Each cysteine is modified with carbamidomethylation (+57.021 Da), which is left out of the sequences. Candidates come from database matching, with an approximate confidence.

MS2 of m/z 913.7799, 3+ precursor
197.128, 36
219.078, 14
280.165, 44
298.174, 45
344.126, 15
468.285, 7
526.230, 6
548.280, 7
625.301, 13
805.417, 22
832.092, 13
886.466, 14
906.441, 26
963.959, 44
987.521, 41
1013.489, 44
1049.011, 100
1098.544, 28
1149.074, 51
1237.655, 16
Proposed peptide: DMPVTVAVDSN[Deamidated]GESVHITGPALWQSK, low, 45% / DMPVTVAVDSN[Deamidated]GESVHITGPAIWQSK, low, 45%
Measured neutral mass: 2738.318 Da
What each peak is for the first candidate: y4 = 548.280, y8 = 886.466, y9 = 987.521, y11 = 1237.655, y15^2+ = 805.417, y17^2+ = 906.441, y18^2+ = 963.959, y19^2+ = 1013.489, y20^2+ = 1049.011, y21^2+ = 1098.544, y22^2+ = 1149.074, b3 = 344.126, b5-18 = 526.230, b6-18 = 625.301, a2 = 219.078, internal PV = 197.128, internal PVT-18 = 280.165, internal PVT = 298.174

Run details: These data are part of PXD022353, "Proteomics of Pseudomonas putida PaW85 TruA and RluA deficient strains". The biological material was derived from Pseudomonas putida KT2440. Conditions of this sample: strain: PaW85 (KT2440 isogenic); material: whole cells; genotype: wild type; medium: M9 glucose + casamino acids; time: mid-log phase. The peptides result from digestion with trypsin. Analysis was carried out on LTQ Orbitrap XL.